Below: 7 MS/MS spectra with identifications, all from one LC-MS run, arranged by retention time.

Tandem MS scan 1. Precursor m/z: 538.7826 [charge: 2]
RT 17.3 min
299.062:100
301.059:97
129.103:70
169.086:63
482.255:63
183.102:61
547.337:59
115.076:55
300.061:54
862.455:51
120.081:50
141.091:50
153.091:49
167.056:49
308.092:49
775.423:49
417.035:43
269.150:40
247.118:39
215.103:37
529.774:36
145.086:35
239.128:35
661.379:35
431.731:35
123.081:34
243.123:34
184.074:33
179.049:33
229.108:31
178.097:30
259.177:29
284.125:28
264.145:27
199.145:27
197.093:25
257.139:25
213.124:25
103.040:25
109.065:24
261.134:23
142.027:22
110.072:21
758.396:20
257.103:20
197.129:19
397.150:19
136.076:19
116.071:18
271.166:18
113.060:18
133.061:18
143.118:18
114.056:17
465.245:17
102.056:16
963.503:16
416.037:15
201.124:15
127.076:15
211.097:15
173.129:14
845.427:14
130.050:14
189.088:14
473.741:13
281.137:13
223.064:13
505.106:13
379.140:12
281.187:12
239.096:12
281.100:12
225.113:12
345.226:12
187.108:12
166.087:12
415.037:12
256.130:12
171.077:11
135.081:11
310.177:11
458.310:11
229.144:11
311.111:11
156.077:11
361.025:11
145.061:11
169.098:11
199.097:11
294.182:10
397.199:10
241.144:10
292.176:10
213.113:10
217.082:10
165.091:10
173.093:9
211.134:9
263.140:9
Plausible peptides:
- (ac)-ATSNNPRKF (confidence 0.99)
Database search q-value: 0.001 | From protein: CREB-regulated transcription coactivator 1 (Crtc1, Q68ED7) | Taxon: Mus musculus | Order not fixed by the main ion series: P6-R7
Peaks accounted for: 114.06: b1, 120.08: imm F, 166.09: y1, 187.11: a2, 197.09: b2-H2O, 215.10: b2, 284.13: b3-H2O, 294.18: y2, 431.73: y7 2+, 473.74: y8-NH3 2+, 482.26: y8 2+, 529.77: p-H2O 2+, 547.34: y4, 661.38: y5, 758.40: y6-NH3, 775.42: y6, 845.43: y7-NH3, 862.46: y7, 963.50: y8

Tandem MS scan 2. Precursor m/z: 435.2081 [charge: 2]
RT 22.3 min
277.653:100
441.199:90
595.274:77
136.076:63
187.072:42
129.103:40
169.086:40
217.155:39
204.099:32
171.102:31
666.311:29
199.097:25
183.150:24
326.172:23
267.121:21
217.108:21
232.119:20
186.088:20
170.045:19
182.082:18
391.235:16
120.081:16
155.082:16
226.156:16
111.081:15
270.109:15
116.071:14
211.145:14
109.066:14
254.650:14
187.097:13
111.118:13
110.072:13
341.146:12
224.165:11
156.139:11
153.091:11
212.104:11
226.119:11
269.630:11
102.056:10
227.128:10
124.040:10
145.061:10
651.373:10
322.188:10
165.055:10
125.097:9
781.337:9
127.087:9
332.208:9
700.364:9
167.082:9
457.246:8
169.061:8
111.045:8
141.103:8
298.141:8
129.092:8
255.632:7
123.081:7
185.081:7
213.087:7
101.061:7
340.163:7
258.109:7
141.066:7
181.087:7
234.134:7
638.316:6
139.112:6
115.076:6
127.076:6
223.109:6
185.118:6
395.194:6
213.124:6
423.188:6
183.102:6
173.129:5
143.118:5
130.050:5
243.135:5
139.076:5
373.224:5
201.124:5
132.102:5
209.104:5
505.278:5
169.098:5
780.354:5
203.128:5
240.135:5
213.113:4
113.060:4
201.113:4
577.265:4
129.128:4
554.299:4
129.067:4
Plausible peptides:
- PLDDPGANA (confidence 0.99)
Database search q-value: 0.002 | From protein: Neurogranin (Nrgn, P60761) | Taxon: Mus musculus | Order not fixed by the main ion series: P1-L2, P5-G6
Peaks accounted for: 183.15: a2, 186.09: y2-H2O, 187.07: y2-NH3, 204.10: y2, 211.15: b2, 226.12: internal PGA, 258.11: y3-NH3, 270.11: internal DPG, 326.17: b3, 340.16: internal PGAN, 341.15: internal DPGA, 423.19: b4-H2O, 441.20: b4, 577.27: b6-H2O, 595.27: b6, 638.32: a7, 666.31: b7, 780.35: b8

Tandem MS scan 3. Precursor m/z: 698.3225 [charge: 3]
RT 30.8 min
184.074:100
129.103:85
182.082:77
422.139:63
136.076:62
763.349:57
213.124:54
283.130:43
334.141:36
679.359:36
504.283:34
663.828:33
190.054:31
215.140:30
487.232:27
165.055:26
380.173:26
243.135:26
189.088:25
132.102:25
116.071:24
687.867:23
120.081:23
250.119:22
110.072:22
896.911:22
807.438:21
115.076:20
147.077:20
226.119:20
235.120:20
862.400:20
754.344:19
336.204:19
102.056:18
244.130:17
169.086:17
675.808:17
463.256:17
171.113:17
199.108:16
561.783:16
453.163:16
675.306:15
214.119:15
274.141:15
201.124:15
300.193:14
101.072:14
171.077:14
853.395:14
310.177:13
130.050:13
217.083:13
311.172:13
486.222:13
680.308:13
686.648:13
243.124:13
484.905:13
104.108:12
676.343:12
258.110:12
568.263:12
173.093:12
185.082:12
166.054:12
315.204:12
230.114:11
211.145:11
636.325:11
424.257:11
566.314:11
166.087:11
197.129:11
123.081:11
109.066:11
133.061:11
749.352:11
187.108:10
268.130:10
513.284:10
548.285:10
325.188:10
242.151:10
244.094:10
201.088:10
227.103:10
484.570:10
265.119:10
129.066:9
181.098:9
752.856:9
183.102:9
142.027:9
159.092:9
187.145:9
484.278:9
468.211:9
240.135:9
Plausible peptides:
- (ac)-ADKEAGGGDAGPRETAPTSTY (confidence 0.90)
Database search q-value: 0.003 | From protein: Heat shock 70 kDa protein 12A (Hspa12a, Q8K0U4) | Taxon: Mus musculus | Order not fixed by the main ion series: A1-E4, A5-A16, P17-T18
Peaks accounted for: 102.06: imm E, 136.08: imm Y, 182.08: y1, 201.09: a2, 265.12: y2-H2O, 283.13: y2, 468.21: b4-H2O, 486.22: b4, 568.26: y5, 754.34: b16-H2O 2+, 763.35: b16 2+, 853.40: b18-H2O 2+, 862.40: b18 2+, 896.91: b19-H2O 2+

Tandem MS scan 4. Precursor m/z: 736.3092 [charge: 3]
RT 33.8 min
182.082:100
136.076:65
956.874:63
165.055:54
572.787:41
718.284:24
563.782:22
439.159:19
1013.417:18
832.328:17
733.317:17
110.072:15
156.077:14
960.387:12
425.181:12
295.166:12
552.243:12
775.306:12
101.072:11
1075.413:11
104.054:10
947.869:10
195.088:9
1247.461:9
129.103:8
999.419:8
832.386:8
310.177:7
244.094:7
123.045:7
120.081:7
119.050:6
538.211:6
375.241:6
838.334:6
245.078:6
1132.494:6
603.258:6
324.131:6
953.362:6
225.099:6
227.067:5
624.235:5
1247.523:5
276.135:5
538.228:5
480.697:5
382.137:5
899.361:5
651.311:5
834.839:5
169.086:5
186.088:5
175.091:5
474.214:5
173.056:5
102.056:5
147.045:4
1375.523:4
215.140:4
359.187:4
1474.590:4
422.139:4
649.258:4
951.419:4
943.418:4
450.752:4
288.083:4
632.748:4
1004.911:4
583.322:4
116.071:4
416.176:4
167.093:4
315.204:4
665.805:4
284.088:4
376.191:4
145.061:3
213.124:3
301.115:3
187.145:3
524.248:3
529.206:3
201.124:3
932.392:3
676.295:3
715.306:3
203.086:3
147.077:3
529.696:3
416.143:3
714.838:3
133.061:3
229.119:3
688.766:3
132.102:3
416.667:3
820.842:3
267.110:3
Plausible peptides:
- MARDEDGGQDGDQVGHEDLY (confidence 0.99)
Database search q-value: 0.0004 | From protein: Proenkephalin-B (Pdyn, O35417) | Taxon: Mus musculus | Order not fixed by the main ion series: M1-A2, G11-D12
Peaks accounted for: 101.07: imm Q, 102.06: imm E, 104.05: imm M, 110.07: imm H, 136.08: imm Y, 145.06: internal DG-CO, 167.09: internal GH-CO, 173.06: internal DG, 175.09: a2, 182.08: y1, 186.09: internal GQ, 195.09: internal GH, 201.12: internal DL-CO, 203.09: b2, 227.07: internal DE-H2O, 229.12: internal DL, 244.09: internal QD, 245.08: internal DE, 267.11: internal HE, 288.08: internal DGD, 295.17: y2, 301.12: internal GQD, 324.13: internal GHE, 359.19: b3, 382.14: internal HED, 416.14: internal QDGD, 416.67: b8 2+, 439.16: internal GHED, 474.21: b4, 480.70: b9 2+, 529.21: b10-H2O 2+, 529.70: b10-NH3 2+, 538.21: b10 2+, 603.26: b5, 624.24: b12 2+, 676.30: y5, 715.31: y6-H2O, 718.28: b6, 733.32: y6, 775.31: b7, 832.33: b8, 832.39: y7, 834.84: b16 2+, 899.36: b17 2+, 932.39: a9, 943.42: y8-NH3, 947.87: b18-H2O 2+, 956.87: b18 2+, 960.39: b9, 1004.91: b19-NH3 2+, 1013.42: b19 2+, 1075.41: b10, 1132.49: y10, 1247.46: b12, 1247.52: y11, 1375.52: b13, 1474.59: b14

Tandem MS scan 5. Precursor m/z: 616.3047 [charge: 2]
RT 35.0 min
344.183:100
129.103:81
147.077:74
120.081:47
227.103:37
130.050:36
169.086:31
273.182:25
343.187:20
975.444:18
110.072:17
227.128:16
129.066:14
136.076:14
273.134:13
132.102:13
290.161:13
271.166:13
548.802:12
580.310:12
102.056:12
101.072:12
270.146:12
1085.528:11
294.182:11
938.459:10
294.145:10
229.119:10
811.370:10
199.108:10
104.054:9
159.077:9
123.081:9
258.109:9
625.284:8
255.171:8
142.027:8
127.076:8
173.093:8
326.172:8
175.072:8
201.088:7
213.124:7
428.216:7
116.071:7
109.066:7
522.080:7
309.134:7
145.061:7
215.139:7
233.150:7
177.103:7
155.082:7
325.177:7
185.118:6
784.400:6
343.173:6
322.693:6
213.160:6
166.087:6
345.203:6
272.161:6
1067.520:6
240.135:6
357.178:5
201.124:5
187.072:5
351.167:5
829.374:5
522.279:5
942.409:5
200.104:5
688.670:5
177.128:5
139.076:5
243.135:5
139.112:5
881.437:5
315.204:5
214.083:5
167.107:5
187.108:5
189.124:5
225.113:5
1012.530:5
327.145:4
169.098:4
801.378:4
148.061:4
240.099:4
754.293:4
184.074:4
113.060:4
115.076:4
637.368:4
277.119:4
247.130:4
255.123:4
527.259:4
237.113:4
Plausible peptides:
- GAKPPSVEDGFQ (confidence 0.99)
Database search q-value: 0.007 | From protein: Neuronal vesicle trafficking-associated protein 2 (Nsg2, P47759) | Taxon: Mus musculus | Order not fixed by the main ion series: G1-A2, P4-V7, E8-D9
Peaks accounted for: 101.07: a2, 102.06: imm E, 120.08: imm F, 129.07: b2, 130.05: y1-NH3, 147.08: y1, 240.14: b3-NH3, 277.12: y2-NH3, 294.15: y2, 351.17: y3, 625.28: internal PPSVED, 637.37: b7, 881.44: b9, 938.46: b10, 975.44: y9, 1067.52: b11-H2O, 1085.53: b11

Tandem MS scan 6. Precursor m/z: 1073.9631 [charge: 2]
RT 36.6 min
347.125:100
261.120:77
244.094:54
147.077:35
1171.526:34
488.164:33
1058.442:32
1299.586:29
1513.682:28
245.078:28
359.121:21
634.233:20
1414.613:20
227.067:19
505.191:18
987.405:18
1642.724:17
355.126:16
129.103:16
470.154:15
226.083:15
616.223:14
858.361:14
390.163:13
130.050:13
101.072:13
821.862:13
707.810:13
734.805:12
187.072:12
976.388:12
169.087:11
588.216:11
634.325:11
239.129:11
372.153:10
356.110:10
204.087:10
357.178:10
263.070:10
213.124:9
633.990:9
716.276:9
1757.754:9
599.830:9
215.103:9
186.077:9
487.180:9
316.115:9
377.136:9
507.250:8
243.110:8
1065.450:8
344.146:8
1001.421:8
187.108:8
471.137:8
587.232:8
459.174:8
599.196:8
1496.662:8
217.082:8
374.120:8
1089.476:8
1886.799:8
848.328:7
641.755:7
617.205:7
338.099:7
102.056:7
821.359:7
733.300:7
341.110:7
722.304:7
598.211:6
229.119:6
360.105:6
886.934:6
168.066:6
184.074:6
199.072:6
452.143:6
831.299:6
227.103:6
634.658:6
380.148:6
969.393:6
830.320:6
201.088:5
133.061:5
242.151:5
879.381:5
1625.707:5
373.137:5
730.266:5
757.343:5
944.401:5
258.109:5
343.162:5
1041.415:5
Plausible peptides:
- GDGEEQNKEALQDVEDENQ (confidence 0.99)
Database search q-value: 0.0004 | From protein: 14-3-3 protein epsilon (Ywhae, P62259) | Taxon: Mus musculus | Order not fixed by the main ion series: G1-E4
Peaks accounted for: 101.07: imm Q, 102.06: imm E, 130.05: y1-NH3, 147.08: y1, 187.07: internal GE, 187.11: internal DV-CO, 201.09: internal EA, 215.10: internal DV, 217.08: internal ED-CO, 227.07: internal ED-H2O, 229.12: internal VE, 242.15: internal LQ, 243.11: y2-H2O, 244.09: y2-NH3, 245.08: internal ED, 258.11: internal EQ, 261.12: y2, 316.12: internal GEE, 341.11: b4-H2O, 343.16: internal QDV, 344.15: internal DVE, 356.11: internal EDE-H2O, 357.18: internal LQD, 359.12: b4, 372.15: y3-H2O, 373.14: y3-NH3, 374.12: internal EDE, 390.16: y3, 459.17: internal DVED, 470.15: b5-H2O, 487.18: y4-H2O, 488.16: b5, 505.19: y4, 598.21: b6-H2O, 599.20: b6-NH3, 616.22: b6, 617.21: y5-NH3, 634.23: y5, 707.81: b13 2+, 716.28: y6-NH3, 730.27: b7, 733.30: y6, 757.34: b14 2+, 821.86: b15 2+, 830.32: y7-H2O, 831.30: y7-NH3, 848.33: y7, 858.36: b8, 879.38: b16 2+, 969.39: b9-H2O, 976.39: y8, 987.41: b9, 1041.42: b10-NH3, 1058.44: b10, 1065.45: p-NH3 2+, 1089.48: y9, 1171.53: b11, 1299.59: b12, 1414.61: b13, 1496.66: b14-NH3, 1513.68: b14, 1625.71: b15-NH3, 1642.72: b15, 1757.75: b16, 1886.80: b17

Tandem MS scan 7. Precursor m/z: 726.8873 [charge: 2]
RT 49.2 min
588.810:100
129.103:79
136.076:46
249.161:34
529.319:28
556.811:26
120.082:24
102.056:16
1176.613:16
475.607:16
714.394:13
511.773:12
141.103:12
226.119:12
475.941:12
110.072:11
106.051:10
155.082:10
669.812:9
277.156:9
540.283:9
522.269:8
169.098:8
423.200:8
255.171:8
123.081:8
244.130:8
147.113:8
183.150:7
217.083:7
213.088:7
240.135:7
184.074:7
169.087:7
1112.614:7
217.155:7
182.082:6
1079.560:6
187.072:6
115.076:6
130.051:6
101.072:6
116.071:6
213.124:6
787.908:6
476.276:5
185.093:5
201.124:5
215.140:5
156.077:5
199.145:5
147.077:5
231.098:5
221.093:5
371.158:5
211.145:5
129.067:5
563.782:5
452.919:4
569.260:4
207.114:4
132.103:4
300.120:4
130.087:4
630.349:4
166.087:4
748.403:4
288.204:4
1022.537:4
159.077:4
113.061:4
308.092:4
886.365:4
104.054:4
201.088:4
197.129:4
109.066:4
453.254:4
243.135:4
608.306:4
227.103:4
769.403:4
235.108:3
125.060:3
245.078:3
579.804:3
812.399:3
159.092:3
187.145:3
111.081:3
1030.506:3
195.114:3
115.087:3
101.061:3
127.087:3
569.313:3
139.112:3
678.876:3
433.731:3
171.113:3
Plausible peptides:
- YLPGPLQDM(ox)FKK (confidence 0.99)
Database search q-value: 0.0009 | Order not fixed by the main ion series: Y1-L2, P5-L6, Q7-D8, M9-K11
Peaks accounted for: 101.07: imm Q, 104.05: imm M, 120.08: imm F, 129.10: y1-H2O, 130.09: y1-NH3, 136.08: imm Y, 147.11: y1, 249.16: a2, 277.16: b2, 511.77: y8 2+, 540.28: y9 2+, 556.81: y10-CH4SO 2+, 569.31: y4, 579.80: y10-H2O 2+, 588.81: y10 2+, 608.31: internal PGPLQD, 748.40: y6-CH4SO, 812.40: y6, 1022.54: y8, 1079.56: y9, 1112.61: y10-CH4SO, 1176.61: y10

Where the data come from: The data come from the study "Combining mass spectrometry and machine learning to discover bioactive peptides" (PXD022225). organism=Mus musculus. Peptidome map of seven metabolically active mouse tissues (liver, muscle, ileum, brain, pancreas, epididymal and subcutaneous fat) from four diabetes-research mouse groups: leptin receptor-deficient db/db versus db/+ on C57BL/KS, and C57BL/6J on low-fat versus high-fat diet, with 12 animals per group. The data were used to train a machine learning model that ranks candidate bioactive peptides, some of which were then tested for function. Sample conditions: material: brain; strain: C57BL/KS; genotype: Lepr db/+; health: lean control; time: age 15 weeks. Digestion enzyme: none used. Fragmentation used: HCD.